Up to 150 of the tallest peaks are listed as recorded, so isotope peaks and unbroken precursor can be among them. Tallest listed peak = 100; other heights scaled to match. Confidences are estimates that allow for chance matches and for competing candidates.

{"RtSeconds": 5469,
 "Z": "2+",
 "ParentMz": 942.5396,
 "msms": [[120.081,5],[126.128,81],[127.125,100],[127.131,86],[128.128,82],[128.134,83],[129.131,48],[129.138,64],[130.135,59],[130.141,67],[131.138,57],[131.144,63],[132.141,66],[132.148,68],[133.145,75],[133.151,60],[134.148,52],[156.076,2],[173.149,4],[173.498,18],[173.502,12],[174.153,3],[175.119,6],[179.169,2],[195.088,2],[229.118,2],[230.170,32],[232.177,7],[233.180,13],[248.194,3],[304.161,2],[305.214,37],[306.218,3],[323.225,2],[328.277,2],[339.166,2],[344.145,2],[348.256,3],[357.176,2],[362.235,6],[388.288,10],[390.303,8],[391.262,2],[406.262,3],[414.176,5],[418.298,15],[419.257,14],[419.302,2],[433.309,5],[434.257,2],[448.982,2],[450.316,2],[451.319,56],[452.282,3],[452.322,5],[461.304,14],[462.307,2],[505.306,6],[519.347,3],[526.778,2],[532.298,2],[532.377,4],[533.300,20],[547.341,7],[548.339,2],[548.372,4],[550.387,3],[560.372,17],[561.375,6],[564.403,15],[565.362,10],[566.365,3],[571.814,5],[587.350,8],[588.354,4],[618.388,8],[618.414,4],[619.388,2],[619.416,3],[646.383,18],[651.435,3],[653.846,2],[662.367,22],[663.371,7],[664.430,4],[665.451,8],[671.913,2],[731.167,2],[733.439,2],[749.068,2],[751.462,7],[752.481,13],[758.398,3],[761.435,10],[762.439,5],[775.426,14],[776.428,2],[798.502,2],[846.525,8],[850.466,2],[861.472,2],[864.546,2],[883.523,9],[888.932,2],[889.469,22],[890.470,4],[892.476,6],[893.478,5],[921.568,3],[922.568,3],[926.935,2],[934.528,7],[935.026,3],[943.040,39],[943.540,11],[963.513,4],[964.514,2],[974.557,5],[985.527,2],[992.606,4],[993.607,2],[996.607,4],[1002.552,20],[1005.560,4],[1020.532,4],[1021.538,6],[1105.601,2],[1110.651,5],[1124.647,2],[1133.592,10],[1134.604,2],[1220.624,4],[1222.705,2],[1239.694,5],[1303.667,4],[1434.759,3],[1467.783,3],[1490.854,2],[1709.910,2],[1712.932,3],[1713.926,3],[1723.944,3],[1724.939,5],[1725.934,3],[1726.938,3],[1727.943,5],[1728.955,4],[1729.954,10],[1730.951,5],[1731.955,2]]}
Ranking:
  [TMTpro]-IEDVMAGLSVNK[TMTpro] | 0.99
Formula: C70[13C]14H144N16[15N]4O25S; Share of listed intensity explained: 69%; Cleavages seen: 11 of 11
Ions assigned: y1 451.319 | y2 565.362 | y3 664.430 | y4 751.462 | y5 864.546 | y6 921.568 | y7 992.606 | y9 1222.705 | b1 418.298 | b2 547.341 | b3 662.367 | b4 761.435 | b5 892.476 | b6 963.513 | b7 1020.532 | y1-H2O 433.309 | y6-H2O++ 452.282 | a1 390.303 | a2 519.347 | a4 733.439 | int. EDV 344.145 | cleaved tag 305.214 | reporter 126.128 | reporter 127.125 | reporter 127.131 | reporter 128.128 | reporter 128.134 | reporter 129.131 | reporter 129.138 | reporter 130.135 | reporter 130.141 | reporter 131.138 | reporter 131.144 | reporter 132.141 | reporter 132.148 | reporter 133.145 | reporter 133.151 | reporter 134.148 | cleaved tag M+1 306.218 | b1 M+1 419.302 | y1 M+1 452.322 | b2 M+1 548.339 | y2 M+1 566.365 | b3 M+1 663.371 | b4 M+1 762.439 | b5 M+1 893.478 | y6 M+1 922.568 | b6 M+1 964.514 | y7 M+1 993.607

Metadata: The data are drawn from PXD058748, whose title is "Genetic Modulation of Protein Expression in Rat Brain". Source species: Rattus norvegicus. Conditions of this sample: material: whole brain. The peptides result from digestion with trypsin. Recorded with HCD fragmentation (instrument: Orbitrap Fusion).